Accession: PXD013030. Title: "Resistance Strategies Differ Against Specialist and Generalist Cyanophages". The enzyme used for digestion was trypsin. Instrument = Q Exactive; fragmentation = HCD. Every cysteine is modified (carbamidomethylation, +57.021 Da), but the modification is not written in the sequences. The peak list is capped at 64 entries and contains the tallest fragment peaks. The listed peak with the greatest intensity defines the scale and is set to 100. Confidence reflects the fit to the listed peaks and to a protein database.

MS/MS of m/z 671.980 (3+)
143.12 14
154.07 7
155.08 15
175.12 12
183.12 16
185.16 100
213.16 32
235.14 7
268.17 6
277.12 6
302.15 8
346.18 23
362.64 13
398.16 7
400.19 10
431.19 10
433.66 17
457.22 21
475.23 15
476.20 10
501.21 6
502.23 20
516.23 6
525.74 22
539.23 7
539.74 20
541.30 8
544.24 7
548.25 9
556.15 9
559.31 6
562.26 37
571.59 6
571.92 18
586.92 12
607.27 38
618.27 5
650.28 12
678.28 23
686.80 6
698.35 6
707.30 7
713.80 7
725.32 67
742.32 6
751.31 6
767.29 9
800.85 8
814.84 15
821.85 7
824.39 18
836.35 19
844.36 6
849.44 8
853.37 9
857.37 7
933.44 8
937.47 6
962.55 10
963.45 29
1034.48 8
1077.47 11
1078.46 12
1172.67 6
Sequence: LVPGFEAPVNLVYSEGNR, carrying an iron(III) ion in place of three protons (+52.911 Da) at an undetermined site - 90%
Measured neutral mass: 2012.918 Da
Marked peaks: 155.08 int(PG); 175.12 y1; 185.16 a2; 213.16 b2; 268.17 int(APV); 302.15 int(PGF); 346.18 y3; 457.22 y4-H2O; 475.23 y4; 544.24 y5-H2O; 562.26 y5; 725.32 y6; 767.29 b7; 824.39 y7; 937.47 y8; 1077.47 b10; 1078.46 b10 isotope